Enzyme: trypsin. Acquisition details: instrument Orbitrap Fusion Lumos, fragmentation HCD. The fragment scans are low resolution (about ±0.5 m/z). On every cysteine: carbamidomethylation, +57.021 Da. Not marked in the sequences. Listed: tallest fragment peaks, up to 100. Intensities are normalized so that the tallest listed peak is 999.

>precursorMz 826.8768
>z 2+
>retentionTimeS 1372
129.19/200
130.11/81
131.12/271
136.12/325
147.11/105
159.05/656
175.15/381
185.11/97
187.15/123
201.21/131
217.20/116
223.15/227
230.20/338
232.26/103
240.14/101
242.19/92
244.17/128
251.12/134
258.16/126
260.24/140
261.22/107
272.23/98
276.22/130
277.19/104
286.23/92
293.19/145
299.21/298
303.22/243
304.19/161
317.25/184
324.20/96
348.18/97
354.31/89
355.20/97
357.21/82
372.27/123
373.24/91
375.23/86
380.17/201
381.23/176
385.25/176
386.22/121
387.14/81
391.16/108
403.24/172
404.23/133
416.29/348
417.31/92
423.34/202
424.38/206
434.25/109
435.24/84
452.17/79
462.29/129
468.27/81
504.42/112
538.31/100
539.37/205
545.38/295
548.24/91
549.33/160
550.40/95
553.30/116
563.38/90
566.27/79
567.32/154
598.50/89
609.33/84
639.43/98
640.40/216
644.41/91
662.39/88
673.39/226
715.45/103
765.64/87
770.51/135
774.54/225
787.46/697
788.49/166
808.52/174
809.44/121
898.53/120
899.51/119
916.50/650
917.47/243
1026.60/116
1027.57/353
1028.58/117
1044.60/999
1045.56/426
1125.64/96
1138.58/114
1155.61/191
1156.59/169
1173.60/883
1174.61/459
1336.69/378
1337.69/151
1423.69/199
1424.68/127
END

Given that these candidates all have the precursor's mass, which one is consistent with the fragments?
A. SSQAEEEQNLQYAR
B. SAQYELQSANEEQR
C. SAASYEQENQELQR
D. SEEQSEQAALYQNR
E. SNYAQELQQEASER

C, sequence SAASYEQENQELQR. Matches among the b and y ions: 3 for A, 4 for B, 15 for C, 3 for D and 8 for E.

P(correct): 0.99
Peak labels: y8 (1044.60) | y9 (1173.60) | y6 (787.46) | b2 (159.05) | y7 (916.50) | y9 M+1 (1174.61) | y8 M+1 (1045.56) | y1 (175.15) | y10 (1336.69) | y8-NH3 (1027.57) | y3 (416.29) | b3 (230.20) | immonium Y (136.12) | b4-H2O (299.21) | y4 (545.38) | a2 (131.12) | y7 M+1 (917.47) | y2 (303.22) | y5 (673.39) | y11 (1423.69) | y9-H2O (1155.61) | b4 (317.25) | y6 M+1 (788.49) | y10 M+1 (1337.69) | b5-H2O (462.29) | y11 M+1 (1424.68) | y8-NH3 M+1 (1028.58) | y3 M+1 (417.31) | y2-NH3 (286.23) | b6 (609.33) | a5 (452.17)